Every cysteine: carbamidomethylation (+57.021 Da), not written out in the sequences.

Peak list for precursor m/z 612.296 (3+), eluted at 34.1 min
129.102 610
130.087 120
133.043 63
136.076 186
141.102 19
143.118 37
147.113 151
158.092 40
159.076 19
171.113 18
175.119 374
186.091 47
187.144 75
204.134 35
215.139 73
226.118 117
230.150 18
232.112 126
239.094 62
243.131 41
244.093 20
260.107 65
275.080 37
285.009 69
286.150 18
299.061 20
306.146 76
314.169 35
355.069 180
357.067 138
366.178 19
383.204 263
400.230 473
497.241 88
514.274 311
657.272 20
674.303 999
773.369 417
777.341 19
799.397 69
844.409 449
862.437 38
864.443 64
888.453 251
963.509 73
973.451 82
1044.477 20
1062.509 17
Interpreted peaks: [(674.303, "y5"), (400.230, "y3"), (844.409, "y7"), (773.369, "y6"), (175.119, "y1"), (514.274, "y4"), (383.204, "y3-NH3"), (232.112, "int VC-CO"), (226.118, "int PQ"), (497.241, "y4-NH3"), (973.451, "y8"), (187.144, "a2"), (215.139, "b2"), (260.107, "int VC"), (133.043, "imm. C(cam)"), (158.092, "y1-NH3"), (862.437, "b7"), (275.080, "int CN"), (143.118, "int AV-CO"), (244.093, "int EN"), (657.272, "y5-NH3"), (286.150, "y2-NH3"), (171.113, "int AV"), (230.150, "int TK"), (1062.509, "b9")]
Top candidate: LTKFENEEAVCNPQR
Confidence in the match: very strong
Chemical formula: C77H123N23O27S
Theoretical neutral mass: 1833.8679 Da
Backbone bonds with an ion: 8 of 14
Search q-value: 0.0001
Protein match: Sorting nexin 2A (SNX2A, Q8L5Z7)
Stretches of unproven order: L1-T2, K3-E7, P13-Q14

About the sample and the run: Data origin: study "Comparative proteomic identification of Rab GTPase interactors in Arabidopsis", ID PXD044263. The biological material was derived from Arabidopsis thaliana. Sample details: strain: Col-0; material: roots; treatment: naphthyl acetic acid; dose: 5 µM; time: 3 days after treatment (17 days growth); medium: 0.3x Murashige and Skoog, 1% sucrose, liquid; extract: anti-GFP co-immunoprecipitation of crosslinked microsomes. Digested with trypsin. The spectra were recorded on Q Exactive.